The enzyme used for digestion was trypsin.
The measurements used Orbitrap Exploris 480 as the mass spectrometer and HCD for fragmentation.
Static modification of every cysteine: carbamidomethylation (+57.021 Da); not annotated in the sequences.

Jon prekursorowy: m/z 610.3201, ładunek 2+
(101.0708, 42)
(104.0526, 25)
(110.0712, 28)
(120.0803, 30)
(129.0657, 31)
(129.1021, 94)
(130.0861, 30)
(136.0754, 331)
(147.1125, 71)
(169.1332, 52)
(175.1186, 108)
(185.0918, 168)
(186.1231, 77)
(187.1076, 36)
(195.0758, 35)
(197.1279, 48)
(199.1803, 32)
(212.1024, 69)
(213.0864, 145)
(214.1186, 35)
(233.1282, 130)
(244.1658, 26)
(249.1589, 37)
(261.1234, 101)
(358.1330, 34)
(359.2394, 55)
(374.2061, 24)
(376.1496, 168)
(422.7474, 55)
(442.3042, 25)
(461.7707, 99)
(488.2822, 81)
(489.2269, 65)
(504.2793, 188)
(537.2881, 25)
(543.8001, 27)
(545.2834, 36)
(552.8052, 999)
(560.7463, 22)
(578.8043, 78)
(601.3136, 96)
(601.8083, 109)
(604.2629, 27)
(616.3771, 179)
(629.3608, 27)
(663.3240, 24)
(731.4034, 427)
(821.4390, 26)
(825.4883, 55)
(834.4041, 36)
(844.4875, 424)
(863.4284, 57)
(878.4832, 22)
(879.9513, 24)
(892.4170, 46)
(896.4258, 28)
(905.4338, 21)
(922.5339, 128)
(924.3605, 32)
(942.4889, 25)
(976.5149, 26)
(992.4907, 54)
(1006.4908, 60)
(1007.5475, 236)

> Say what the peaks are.
imm(Y) at 136.0754; y1 at 175.1186; a2 at 185.0918; b2-18 at 195.0758; b2 at 213.0864; internal PY-28 at 233.1282; internal PY at 261.1234; y3 at 359.2394; internal PYL at 374.2061; b3 at 376.1496; y7^2 at 422.7474; y4 at 488.2822; y8^2 at 504.2793; y9-18^2 at 543.8001; y9^2 at 552.8052; precursor-18^2 at 601.3136; precursor-17^2 at 601.8083; b5 at 604.2629; y5 at 616.3771; y6 at 731.4034; y7 at 844.4875; y8 at 1007.5475

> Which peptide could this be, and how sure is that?
DPYLDKEALR, 0.98

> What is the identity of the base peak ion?
That peak, m/z 552.8052, is y9^2: the last 9 residues (PYLDKEALR), charge 2+.

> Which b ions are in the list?
b2, b3 and b5.

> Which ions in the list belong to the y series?
y1, y3, y4, y5, y6, y7, y8 and y9.